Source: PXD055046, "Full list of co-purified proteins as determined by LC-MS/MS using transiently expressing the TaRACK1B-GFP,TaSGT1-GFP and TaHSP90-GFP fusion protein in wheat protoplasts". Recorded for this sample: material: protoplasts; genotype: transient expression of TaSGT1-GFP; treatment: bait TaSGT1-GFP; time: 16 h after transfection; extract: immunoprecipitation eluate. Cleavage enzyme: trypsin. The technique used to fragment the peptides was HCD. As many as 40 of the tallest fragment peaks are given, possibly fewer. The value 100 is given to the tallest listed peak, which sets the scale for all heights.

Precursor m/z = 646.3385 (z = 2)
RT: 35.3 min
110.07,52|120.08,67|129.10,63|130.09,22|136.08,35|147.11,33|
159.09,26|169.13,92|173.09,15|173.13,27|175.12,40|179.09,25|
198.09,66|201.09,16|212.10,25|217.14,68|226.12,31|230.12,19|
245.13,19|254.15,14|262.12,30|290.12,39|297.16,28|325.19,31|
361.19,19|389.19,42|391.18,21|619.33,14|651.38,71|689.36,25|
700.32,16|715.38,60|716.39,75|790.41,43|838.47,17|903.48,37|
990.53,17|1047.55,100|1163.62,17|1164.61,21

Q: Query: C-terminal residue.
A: R (arginine).

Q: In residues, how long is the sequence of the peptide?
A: The peptide has 12 residues.

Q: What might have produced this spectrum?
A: LMGSLTNTEGLR - 99%

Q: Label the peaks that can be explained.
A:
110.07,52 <unknown>|120.08,67 <unknown>|129.10,63 <unknown>|130.09,22 <unknown>|136.08,35 <unknown>|147.11,33 <unknown>|
159.09,26 <unknown>|169.13,92 <unknown>|173.09,15 <unknown>|173.13,27 <unknown>|175.12,40 <y1>|179.09,25 <unknown>|
198.09,66 <unknown>|201.09,16 <unknown>|212.10,25 <unknown>|217.14,68 <a2>|226.12,31 <unknown>|230.12,19 <unknown>|
245.13,19 <b2>|254.15,14 <unknown>|262.12,30 <unknown>|290.12,39 <unknown>|297.16,28 <unknown>|325.19,31 <unknown>|
361.19,19 <a4>|389.19,42 <b4>|391.18,21 <unknown>|619.33,14 <unknown>|651.38,71 <unknown>|689.36,25 <y6>|
700.32,16 <unknown>|715.38,60 <unknown>|716.39,75 <unknown>|790.41,43 <y7>|838.47,17 <unknown>|903.48,37 <y8>|
990.53,17 <y9>|1047.55,100 <y10>|1163.62,17 <unknown>|1164.61,21 <unknown>

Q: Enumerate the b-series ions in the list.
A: b2 and b4.

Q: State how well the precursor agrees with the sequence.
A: The m/z calculates to 646.3374, so the error is +1.7 ppm.

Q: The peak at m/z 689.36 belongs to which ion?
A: At m/z 689.36: y6, corresponding to the last 6 residues (NTEGLR), charge 1+.